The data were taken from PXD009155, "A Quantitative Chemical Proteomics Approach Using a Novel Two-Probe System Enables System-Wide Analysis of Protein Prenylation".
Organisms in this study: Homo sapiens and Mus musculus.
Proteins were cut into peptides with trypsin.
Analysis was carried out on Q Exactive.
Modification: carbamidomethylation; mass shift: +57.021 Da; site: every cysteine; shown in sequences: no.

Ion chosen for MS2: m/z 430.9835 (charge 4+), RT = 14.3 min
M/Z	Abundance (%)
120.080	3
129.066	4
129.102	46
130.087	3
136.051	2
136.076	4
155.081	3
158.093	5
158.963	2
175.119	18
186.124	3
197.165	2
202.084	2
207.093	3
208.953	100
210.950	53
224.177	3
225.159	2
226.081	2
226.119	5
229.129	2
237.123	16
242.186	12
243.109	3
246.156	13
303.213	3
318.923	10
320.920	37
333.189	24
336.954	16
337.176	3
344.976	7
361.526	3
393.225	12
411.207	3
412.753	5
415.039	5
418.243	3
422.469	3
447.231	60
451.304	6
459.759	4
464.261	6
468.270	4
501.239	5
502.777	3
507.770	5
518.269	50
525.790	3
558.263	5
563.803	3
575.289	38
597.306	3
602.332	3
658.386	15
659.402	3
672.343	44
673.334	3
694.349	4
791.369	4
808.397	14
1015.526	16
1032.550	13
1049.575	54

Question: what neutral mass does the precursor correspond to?
1719.905 Da [(m/z − 1.00728) × 4].

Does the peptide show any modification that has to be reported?
Negative.

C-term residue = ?
Residue: arginine (R).

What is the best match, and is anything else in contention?
KLPKNEPQNPGANSAR
Reliability: 99%

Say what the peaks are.
m/z 129.07: internal-GA
m/z 155.08: internal-PG
m/z 158.09: y1-NH3
m/z 175.12: y1
m/z 202.08: internal-NS
m/z 224.18: b2-H2O
m/z 225.16: b2-NH3
m/z 226.12: internal-PQ
m/z 229.13: y2-NH3
m/z 242.19: b2
m/z 243.11: internal-QN
m/z 246.16: y2
m/z 333.19: y3
m/z 447.23: y4
m/z 459.76: b8-NH3 2+
m/z 468.27: b8 2+
m/z 501.24: y5-NH3
m/z 518.27: y5
m/z 558.26: y6-NH3
m/z 575.29: y6
m/z 602.33: b11 2+
m/z 672.34: y7
m/z 694.35: internal-PKNEPQ
m/z 1032.55: b9-NH3
m/z 1049.58: b9